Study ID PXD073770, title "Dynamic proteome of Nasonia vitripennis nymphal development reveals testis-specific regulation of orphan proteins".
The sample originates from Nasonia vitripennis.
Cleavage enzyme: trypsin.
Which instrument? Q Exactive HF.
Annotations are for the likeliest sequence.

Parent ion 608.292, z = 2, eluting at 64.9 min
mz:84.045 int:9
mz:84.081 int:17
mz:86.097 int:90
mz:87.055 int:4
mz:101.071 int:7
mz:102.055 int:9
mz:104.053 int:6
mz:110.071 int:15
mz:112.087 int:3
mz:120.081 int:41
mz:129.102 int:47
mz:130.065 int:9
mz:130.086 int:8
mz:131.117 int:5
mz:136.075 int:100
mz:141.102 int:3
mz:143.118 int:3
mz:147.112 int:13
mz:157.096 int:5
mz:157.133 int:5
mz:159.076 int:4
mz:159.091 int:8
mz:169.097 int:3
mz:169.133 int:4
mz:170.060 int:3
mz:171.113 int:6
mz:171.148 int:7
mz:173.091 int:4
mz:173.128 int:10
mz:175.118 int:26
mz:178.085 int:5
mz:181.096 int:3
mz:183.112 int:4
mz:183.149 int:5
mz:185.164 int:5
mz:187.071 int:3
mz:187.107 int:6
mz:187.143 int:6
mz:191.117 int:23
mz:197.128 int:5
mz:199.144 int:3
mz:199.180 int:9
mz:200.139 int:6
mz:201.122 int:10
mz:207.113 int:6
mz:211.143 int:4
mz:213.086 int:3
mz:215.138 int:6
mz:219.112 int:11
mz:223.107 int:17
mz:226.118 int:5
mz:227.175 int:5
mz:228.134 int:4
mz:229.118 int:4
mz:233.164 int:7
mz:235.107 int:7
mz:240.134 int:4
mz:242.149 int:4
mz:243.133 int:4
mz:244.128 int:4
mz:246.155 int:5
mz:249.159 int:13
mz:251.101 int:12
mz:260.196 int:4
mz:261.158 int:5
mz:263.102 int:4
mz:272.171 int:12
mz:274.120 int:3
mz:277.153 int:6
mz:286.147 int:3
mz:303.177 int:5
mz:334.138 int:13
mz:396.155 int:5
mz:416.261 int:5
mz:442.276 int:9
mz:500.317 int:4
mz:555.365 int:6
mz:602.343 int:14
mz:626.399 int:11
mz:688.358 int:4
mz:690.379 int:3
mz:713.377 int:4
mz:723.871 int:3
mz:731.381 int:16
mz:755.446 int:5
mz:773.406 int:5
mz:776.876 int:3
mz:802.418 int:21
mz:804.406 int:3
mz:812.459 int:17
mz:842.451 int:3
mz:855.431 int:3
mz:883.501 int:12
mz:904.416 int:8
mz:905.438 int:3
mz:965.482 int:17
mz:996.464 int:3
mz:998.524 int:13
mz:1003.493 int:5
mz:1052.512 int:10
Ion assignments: y1 +R at 175.118, y2 +Q at 303.177, y3 +L at 416.261, y4 +W at 602.343, y5 +E at 731.381, y6 +A at 802.418, y7 +Y at 965.482, y8 +S at 1052.512, b2 +YS at 251.101, y2-NH3 at 286.147, y5-H2O at 713.377, b3-H2O at 396.155, a2 at 223.107, immonium E-H2O at 84.045, immonium L/I at 86.097, immonium Q at 101.071, immonium E at 102.055, immonium R-NH3 at 112.087, immonium Y at 136.075, immonium W at 159.091
Interpretation: YSYAEWLQR (0.99)
Modifications: none
Molecular formula: C57H78N14O16
Monoisotopic mass: 1214.5720 Da
Matched intensity: 40%
Bonds covered: 8 of 8
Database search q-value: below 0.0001
Precursor neutral mass: 1214.569 Da
Looks chimeric with: AFDAGEALGIPR, 2+, precursor 608.82. Ions: b2 at 219.112, y2 at 272.171, b3 at 334.138, y4 at 442.276, y6 at 626.399, y8 at 812.459, y9 at 883.501, y10 at 998.524